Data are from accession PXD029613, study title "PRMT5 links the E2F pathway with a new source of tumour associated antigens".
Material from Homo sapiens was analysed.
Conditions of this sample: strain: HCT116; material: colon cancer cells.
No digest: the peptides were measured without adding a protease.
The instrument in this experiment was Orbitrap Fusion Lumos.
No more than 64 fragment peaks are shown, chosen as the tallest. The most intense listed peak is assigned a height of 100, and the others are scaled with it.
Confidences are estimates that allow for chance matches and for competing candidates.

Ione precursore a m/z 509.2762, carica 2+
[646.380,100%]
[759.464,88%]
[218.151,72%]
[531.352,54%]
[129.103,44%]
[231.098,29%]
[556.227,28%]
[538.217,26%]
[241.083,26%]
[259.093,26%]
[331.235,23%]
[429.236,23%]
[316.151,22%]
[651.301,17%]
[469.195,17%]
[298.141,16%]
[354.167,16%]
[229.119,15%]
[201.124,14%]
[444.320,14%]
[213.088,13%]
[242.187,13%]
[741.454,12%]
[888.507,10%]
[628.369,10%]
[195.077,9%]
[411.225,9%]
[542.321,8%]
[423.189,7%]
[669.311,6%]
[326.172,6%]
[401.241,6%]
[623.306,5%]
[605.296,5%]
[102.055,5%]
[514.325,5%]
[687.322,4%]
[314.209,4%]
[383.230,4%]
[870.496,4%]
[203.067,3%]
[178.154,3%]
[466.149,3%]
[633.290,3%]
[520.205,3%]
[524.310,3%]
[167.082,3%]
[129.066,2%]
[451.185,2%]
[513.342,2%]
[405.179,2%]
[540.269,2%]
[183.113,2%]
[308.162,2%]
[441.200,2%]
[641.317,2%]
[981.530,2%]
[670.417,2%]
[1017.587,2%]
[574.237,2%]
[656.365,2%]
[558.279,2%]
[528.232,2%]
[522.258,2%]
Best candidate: EELDSLIKA
Conf.: 0.99
Alternatives: none close
PTMs: none | Calculated monoisotopic mass: 1016.5390 Da | Precursor mass error: -1.1 ppm | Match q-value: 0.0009
Annotated peaks: 218.151 = y2, 331.235 = y3, 444.320 = y4, 531.352 = y5, 646.380 = y6, 759.464 = y7, 888.507 = y8, 259.093 = b2, 574.237 = b5, 687.322 = b6, 201.124 = y2-NH3, 314.209 = y3-NH3, 513.342 = y5-H2O, 514.325 = y5-NH3, 628.369 = y6-H2O, 741.454 = y7-H2O, 870.496 = y8-H2O, 241.083 = b2-H2O, 354.167 = b3-H2O, 469.195 = b4-H2O, 556.227 = b5-H2O, 669.311 = b6-H2O, 102.055 = a1, 231.098 = a2, 203.067 = DS internal, 229.119 = LD internal, 242.187 = IK internal, 298.141 = LDS-H2O internal, 316.151 = LDS internal, 429.236 = LDSL internal